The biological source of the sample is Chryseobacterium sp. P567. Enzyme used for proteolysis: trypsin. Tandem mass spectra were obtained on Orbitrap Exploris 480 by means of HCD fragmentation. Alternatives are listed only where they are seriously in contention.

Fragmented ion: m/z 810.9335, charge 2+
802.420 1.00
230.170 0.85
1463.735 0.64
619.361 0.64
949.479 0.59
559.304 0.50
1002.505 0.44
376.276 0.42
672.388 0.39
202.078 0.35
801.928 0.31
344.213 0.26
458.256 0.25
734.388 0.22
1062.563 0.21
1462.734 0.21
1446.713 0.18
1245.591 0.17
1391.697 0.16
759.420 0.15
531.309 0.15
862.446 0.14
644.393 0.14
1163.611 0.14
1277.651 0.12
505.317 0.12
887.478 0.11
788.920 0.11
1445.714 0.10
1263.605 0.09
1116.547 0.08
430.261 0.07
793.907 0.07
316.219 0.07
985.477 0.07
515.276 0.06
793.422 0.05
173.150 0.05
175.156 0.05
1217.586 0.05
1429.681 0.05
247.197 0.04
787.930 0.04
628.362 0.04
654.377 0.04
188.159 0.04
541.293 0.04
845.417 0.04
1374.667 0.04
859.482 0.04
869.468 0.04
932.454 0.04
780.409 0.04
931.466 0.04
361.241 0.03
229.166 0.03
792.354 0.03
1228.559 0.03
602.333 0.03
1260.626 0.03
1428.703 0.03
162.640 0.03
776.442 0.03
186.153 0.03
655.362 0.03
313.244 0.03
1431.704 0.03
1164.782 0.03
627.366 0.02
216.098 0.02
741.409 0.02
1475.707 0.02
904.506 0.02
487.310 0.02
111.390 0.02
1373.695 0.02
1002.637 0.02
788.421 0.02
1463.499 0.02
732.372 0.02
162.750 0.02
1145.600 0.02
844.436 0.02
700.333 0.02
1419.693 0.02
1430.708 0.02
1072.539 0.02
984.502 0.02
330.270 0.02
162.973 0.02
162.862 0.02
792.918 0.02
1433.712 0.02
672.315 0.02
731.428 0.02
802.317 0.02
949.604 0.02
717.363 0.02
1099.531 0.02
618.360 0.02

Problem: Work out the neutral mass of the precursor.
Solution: By the relation M = (m/z − 1.00728) × 2, M is 1619.852 Da.

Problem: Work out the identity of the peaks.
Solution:
internal NT: 216.098
cleaved tag: 230.170
a1: 316.219
b1: 344.213
y1: 376.276
a2: 430.261
b2: 458.256
y2-18: 487.310
y2: 505.317
a3: 531.309
b3-18: 541.293
b3: 559.304
y3-17: 602.333
y3: 619.361
a4: 644.393
b4-18: 654.377
b4-17: 655.362
b4: 672.388
y4-17: 717.363
a5: 731.428
y4: 734.388
b5-18: 741.409
b5: 759.420
precursor-18^2: 801.928
precursor-17^2: 802.420
y5-18: 844.436
y5-17: 845.417
a6: 859.482
y5: 862.446
b6-18: 869.468
b6: 887.478
y6-18: 931.466
y6-17: 932.454
y6: 949.479
b7-18: 984.502
b7-17: 985.477
b7: 1002.505
y7: 1062.563
b8-17: 1099.531
b8: 1116.547
y8-18: 1145.600
y8: 1163.611
b9-17: 1228.559
b9: 1245.591
y9-17: 1260.626
y9: 1277.651

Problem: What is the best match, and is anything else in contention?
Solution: {"(+229.16)-NNTISQDNEK(+229.16)": "confident"}

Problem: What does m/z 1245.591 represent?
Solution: Peak m/z 1245.591 -> b9: the first 9 residues (NNTISQDNE), charge 1+.

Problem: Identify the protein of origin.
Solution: Protein BatD (EG352_09250, A0AAD1DX40, Chryseobacterium indologenes), residues 238 to 247; it is shared, with other genes numbering 1.